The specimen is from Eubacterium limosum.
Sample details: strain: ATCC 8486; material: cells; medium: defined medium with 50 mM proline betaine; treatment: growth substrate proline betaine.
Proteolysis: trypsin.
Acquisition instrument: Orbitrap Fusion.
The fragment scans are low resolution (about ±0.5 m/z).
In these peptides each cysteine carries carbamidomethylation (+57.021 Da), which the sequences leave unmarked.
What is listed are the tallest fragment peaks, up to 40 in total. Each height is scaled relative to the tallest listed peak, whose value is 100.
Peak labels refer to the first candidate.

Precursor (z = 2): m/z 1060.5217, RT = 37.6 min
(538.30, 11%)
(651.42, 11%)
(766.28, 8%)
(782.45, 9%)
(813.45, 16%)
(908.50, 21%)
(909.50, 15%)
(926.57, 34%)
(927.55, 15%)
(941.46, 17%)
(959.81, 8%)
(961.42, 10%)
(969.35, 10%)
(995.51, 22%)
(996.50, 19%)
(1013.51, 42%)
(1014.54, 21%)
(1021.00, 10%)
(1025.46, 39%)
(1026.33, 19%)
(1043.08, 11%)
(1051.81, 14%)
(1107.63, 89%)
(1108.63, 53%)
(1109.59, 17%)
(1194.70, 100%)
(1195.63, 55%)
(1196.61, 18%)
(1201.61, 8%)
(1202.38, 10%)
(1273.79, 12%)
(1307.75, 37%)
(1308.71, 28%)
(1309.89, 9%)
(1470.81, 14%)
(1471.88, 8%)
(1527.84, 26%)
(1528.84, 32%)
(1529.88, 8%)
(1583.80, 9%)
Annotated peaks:
538.30 y4+
651.42 y5+
782.45 y6+
813.45 b7+
908.50 b8-H2O+
926.57 b8+
927.55 b8+ isotope
995.51 b9-H2O+
1013.51 b9+
1014.54 b9+ isotope
1025.46 y17++
1051.81 p-H2O++
1107.63 y9+
1108.63 y9+ isotope
1194.70 y10+
1195.63 y10+ isotope
1307.75 y11+
1308.71 y11+ isotope
1470.81 y12+
1471.88 y12+ isotope
1527.84 y13+
Assignment: AQETYGYLSPDLMLYISR [99%]
Modifications: none | Calculated monoisotopic mass: 2119.0296 Da | Mass error: -0.4 ppm | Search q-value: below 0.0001 | Precursor neutral mass: 2119.029 Da | Order not shown by the fragments: Q2-Y5, P10-L12, Y15-R18